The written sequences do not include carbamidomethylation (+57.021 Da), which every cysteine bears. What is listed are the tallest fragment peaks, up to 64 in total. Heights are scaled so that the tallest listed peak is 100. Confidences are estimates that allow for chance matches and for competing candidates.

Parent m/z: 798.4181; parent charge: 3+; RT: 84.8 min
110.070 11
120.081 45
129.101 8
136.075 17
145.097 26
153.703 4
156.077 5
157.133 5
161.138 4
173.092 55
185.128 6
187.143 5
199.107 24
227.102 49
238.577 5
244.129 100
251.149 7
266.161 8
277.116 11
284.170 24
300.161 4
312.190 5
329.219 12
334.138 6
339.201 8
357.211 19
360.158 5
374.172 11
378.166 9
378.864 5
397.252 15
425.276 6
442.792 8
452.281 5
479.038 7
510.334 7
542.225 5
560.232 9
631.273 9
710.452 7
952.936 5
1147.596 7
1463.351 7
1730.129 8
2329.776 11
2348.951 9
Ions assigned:
284.17,y2
397.25,y3
510.33,y4
710.45,y6
173.09,b2
244.13,b3
357.21,b4
129.10,y1-H2O
266.16,y2-H2O
339.20,b4-H2O
452.28,b5-H2O
145.10,a2
157.13,int AL-CO
185.13,int AL
199.11,int PE-CO
227.10,int PE
251.15,int LH
277.12,int EF
334.14,int FAD
374.17,int PEF
560.23,int PEFAD
631.27,int PEFADA
110.07,imm. H
120.08,imm. F
136.08,imm. Y
Proposed peptides:
1. TAALLPEFADAFSYADTVILHK	fairly confident
PTMs: none; Chemical formula: C112H169N25O33; Neutral mass: 2392.232 Da; Residues the ladder does not order: T1-A2, L5-D16, T17-V18, H21-K22

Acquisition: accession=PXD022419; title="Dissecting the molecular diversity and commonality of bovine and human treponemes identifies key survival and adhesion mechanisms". The sample was digested using trypsin. The mass spectrometer was Q Exactive.